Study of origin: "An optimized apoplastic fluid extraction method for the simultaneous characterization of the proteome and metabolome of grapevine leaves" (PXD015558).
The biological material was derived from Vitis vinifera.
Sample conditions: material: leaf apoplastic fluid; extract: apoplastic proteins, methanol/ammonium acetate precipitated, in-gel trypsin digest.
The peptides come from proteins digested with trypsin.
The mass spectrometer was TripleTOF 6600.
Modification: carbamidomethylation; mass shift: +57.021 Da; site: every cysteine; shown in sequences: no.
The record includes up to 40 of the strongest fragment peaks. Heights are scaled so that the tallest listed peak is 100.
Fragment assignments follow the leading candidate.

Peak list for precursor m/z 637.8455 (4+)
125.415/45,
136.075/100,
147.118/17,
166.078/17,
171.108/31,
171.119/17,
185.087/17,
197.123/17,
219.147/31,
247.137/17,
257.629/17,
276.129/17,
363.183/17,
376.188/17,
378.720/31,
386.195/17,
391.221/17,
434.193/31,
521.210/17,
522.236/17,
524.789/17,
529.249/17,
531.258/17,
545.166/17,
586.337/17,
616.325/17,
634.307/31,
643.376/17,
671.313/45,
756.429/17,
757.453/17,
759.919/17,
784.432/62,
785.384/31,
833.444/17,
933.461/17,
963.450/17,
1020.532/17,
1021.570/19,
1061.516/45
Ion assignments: 136.075 -> immonium Y, 147.118 -> y1+, 171.108 -> b2+, 378.720 -> y6++, 586.337 -> y4+, 634.307 -> b13-NH3++, 643.376 -> y5+, 756.429 -> y6+, 833.444 -> y14++, 1020.532 -> y8+
Ranked matches:
1) IGATSDLKPVQSSFPTYLGRPWK (confidence 90%)
PTMs: none
Monoisotopic mass: 2547.3486 Da
Bond coverage: 7 of 22
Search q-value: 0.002
Measured neutral mass: 2547.353 Da